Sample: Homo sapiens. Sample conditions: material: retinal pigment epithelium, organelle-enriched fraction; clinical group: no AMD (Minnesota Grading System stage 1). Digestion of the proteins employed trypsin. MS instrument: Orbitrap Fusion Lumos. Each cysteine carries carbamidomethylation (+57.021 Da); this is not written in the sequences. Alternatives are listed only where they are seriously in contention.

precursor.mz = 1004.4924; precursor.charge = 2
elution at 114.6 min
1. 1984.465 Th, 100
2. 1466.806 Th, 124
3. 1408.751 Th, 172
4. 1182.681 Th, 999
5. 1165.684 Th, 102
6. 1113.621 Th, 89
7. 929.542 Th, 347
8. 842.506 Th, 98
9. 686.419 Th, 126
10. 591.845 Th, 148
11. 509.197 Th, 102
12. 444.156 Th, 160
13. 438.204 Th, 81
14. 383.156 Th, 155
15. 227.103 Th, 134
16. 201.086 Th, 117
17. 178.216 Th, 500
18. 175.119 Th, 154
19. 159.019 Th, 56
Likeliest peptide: (pyro)-QAAECGPEPGVSGVGELIVR
Estimated probability: 0.90
Not ruled out: nothing close
Mods: cyclisation to pyroglutamate on the N-terminus | Chemical formula: C85H138N24O30S | Mass error: -1.4 ppm | Stretches of unproven order: Q1-E4, C5-E8, P9-V11, G13-V14, G15-V19
Marked peaks:
y1 175.12
internal AE 201.09
internal PE 227.10
b4 383.16
internal ECGP 444.16
y12++ 591.85
y6 686.42
y8 842.51
y9 929.54
y12 1182.68